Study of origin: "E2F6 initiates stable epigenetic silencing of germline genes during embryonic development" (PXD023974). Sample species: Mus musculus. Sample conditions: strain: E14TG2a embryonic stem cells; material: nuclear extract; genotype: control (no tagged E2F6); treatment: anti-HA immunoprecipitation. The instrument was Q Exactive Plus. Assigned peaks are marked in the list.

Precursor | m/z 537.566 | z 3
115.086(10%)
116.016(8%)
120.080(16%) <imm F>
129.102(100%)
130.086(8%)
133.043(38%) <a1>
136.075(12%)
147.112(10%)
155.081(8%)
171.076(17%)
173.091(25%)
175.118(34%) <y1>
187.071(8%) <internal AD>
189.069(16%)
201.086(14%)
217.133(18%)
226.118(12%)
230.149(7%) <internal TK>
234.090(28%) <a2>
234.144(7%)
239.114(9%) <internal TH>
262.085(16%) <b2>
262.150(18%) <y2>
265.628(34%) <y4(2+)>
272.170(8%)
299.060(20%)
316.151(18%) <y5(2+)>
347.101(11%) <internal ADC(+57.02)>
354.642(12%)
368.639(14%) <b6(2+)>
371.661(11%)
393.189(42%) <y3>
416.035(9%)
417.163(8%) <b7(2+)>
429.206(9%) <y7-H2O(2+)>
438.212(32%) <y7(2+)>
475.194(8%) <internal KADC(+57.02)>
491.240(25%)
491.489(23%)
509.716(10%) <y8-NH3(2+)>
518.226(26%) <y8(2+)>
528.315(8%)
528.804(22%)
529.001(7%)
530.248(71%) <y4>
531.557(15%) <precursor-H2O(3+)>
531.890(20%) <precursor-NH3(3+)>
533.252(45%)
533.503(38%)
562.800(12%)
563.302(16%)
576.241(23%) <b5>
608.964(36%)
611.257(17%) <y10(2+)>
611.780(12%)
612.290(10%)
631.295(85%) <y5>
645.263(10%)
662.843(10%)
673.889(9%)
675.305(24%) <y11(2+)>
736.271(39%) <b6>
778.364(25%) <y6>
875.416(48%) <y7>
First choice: C(+57.02)TKADC(+57.02)PFTHMSR - 99%
Calculated mass: 1609.6800 Da; Matched intensity: 55%; Backbone bonds with an ion: 10 of 12; Protein match: Zinc finger CCCH domain-containing protein 14 (Zc3h14, Q8BJ05); Residues: 647-659; Protein's organism: Mus musculus; Order not fixed by the main ion series: C1-T2, A4-D5